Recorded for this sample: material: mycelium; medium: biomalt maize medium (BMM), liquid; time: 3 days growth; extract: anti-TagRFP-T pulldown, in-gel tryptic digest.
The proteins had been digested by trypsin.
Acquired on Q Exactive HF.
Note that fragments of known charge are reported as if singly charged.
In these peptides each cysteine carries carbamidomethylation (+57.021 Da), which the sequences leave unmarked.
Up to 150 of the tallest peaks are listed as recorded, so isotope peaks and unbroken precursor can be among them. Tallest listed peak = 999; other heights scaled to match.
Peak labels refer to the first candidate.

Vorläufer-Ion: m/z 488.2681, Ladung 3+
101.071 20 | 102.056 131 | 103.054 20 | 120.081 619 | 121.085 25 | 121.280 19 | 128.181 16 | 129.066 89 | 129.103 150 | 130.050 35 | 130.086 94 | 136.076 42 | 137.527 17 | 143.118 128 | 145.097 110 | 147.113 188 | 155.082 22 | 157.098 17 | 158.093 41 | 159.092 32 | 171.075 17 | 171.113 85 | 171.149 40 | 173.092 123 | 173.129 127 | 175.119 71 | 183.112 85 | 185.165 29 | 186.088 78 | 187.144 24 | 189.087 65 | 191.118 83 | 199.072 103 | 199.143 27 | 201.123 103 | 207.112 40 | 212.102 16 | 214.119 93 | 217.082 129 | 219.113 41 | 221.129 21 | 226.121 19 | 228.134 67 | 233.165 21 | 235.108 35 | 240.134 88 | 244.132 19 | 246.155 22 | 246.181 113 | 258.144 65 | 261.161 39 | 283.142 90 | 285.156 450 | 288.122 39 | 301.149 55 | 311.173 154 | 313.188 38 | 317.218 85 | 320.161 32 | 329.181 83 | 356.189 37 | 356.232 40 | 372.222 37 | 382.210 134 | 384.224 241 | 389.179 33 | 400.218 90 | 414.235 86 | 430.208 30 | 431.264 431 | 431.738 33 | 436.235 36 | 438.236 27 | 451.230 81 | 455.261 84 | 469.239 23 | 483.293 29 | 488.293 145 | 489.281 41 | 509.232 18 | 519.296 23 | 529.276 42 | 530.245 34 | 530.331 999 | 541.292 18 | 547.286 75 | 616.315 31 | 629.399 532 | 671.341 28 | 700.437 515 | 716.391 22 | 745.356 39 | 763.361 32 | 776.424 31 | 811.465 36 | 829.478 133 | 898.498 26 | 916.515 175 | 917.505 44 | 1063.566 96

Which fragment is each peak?
101.071 [a2] | 102.056 [imm E] | 120.081 [imm F] | 121.085 [imm F iso1] | 129.066 [b2] | 129.103 [y1-H2O] | 130.086 [y1-NH3] | 143.118 [int AV-CO] | 145.097 [int TA-CO] | 147.113 [y1] | 155.082 [int TA-H2O] | 157.098 [int GV] | 158.093 [int NA-CO] | 171.113 [int AV] | 171.149 [int VV-CO] | 173.092 [int TA] | 173.129 [int VT-CO] | 183.112 [int VT-H2O] | 186.088 [int NA] | 189.087 [int SE-CO] | 191.118 [int AF-CO] | 199.072 [int SE-H2O] | 199.143 [int VV] | 201.123 [int VT] | 207.112 [int FS-CO] | 214.119 [int VN] | 217.082 [int SE] | 219.113 [int AF] | 228.134 [b3] | 235.108 [int FS] | 240.134 [int GVT-H2O] | 246.181 [y2] | 258.144 [int GVT] | 285.156 [int VNA] | 311.173 [b4-H2O] | 313.188 [int VVN] | 317.218 [y3] | 320.161 [int TAF] | 329.181 [b4] | 372.222 [a5] | 382.210 [b5-H2O] | 384.224 [int AVVN] | 400.218 [b5] | 414.235 [y4-NH3] | 431.264 [y4] | 519.296 [a6] | 529.276 [b6-H2O] | 530.331 [y5] | 547.286 [b6] | 616.315 [b7-H2O] | 629.399 [y6] | 700.437 [y7] | 745.356 [b8-H2O] | 763.361 [b8] | 811.465 [y8-H2O] | 829.478 [y8] | 898.498 [y9-H2O] | 916.515 [y9] | 1063.566 [y10]

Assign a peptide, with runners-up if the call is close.
AGVTAFSEAVVNAVK
Probability: 99%